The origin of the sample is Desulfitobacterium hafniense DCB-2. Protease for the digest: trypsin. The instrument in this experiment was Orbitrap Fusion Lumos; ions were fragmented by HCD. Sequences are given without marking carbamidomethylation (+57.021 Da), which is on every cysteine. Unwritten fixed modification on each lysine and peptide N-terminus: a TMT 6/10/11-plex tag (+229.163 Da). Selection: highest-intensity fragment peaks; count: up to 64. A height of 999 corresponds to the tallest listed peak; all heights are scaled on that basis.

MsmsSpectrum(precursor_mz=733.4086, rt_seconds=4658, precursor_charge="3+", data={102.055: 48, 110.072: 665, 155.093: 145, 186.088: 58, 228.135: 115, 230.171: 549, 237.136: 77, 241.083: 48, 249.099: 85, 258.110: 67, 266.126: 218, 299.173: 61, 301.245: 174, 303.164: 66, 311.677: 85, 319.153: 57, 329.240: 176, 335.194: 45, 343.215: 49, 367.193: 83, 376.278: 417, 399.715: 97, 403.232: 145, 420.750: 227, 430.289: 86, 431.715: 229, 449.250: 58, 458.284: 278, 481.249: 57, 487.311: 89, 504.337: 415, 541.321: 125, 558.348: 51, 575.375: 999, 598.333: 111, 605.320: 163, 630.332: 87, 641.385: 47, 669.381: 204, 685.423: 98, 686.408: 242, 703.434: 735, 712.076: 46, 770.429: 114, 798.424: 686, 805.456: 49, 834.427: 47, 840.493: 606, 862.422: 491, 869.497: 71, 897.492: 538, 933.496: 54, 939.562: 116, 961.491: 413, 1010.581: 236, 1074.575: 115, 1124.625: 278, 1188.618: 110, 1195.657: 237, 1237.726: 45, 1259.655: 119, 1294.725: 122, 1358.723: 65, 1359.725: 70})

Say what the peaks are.
y(1) 376.278
y(2) 504.337
y(3) 575.375
y(4) 703.434
y(5) 840.493
y(5)^2+ 420.750
y(6) 939.562
y(9) 1237.726
b(1) 329.240
b(2) 458.284
b(3) 605.320
b(5) 862.422
b(6) 961.491
b(7) 1074.575
b(8) 1188.618
b(9) 1259.655
b(10) 1358.723
y(2)-NH3 487.311
y(3)-NH3 558.348
y(4)-H2O 685.423
y(4)-NH3 686.408
b(3)-CH4SO 541.321
b(4)-CH4SO 669.381
b(5)-CH4SO 798.424
b(6)-CH4SO 897.492
b(7)-CH4SO 1010.581
b(8)-CH4SO 1124.625
b(9)-CH4SO 1195.657
b(10)-CH4SO 1294.725
a(1) 301.245
a(2) 430.289
a(5) 834.427
a(6) 933.496
parent-CH4SO^3+ 712.076
internal-NA 186.088
internal-IN 228.135
internal-VH 237.136
internal-QE 258.110
internal-HQ 266.126
internal-INA 299.173
Imm-E 102.055
Imm-H 110.072
whole tag 230.171
b(10) isotope 1359.725

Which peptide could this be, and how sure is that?
VEM(+15.99)QEVINAVHQAQK [very strong, 99%]